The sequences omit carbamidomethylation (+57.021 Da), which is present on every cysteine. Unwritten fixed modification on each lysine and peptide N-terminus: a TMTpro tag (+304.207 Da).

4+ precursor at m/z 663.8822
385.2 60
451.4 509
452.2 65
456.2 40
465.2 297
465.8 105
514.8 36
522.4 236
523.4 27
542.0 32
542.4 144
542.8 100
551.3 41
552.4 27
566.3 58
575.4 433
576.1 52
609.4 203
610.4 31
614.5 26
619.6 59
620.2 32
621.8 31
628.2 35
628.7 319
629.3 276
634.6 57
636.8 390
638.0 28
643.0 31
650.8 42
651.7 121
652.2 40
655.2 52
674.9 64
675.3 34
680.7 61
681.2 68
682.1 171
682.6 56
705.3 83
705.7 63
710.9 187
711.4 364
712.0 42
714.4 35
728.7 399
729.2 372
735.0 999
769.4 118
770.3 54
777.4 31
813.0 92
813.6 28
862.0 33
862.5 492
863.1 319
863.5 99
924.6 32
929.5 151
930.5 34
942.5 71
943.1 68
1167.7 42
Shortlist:
- KAHEILPNLVCCSAK	almost certain
Formula: C98[13C]21H201N25[15N]6O31S2; Monoisotopic mass: 2651.5073 Da; Mass error: -2.9 ppm; Intensity explained: 55%; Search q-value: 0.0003; Organism: Homo sapiens; Neutral mass: 2651.500 Da
Fragment annotation: 385.2 [y4++]; 451.4 [y1]; 452.2 [y1 isotope]; 465.2 [y5++]; 522.4 [y2]; 523.4 [y2 isotope]; 542.4 [b9+++]; 575.4 [b10+++]; 609.4 [y3]; 610.4 [y3 isotope]; 628.7 [y8++ or b11+++]; 682.1 [b12+++]; 711.4 [b13+++]; 735.0 [b14+++]; 769.4 [y4]; 770.3 [y4 isotope]; 813.0 [b9++]; 862.5 [b10++]; 929.5 [y5]; 930.5 [y5 isotope]

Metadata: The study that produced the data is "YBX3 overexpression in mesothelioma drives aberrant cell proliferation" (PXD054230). The sample was obtained from Homo sapiens. The study examines changes in RNA-binding proteins in malignant pleural mesothelioma using orthogonal organic phase separation (OOPS). Interfaces (RNA-bound proteins) and inputs (total proteome) of three patient-derived mesothelioma cell lines and healthy primary control cells grown under standard conditions were TMT-multiplexed and analysed, with each deposited result covering all cell lines. Recorded for this sample: material: cultured cells; mixed conditions: mesothelioma patient-derived cell lines 7T, 8T, 13T and healthy primary control cells. Proteins were subjected to digestion with trypsin. MS2 spectra: CID, acquired on Orbitrap Fusion Lumos. Expect fragment mass errors of up to 0.5 m/z.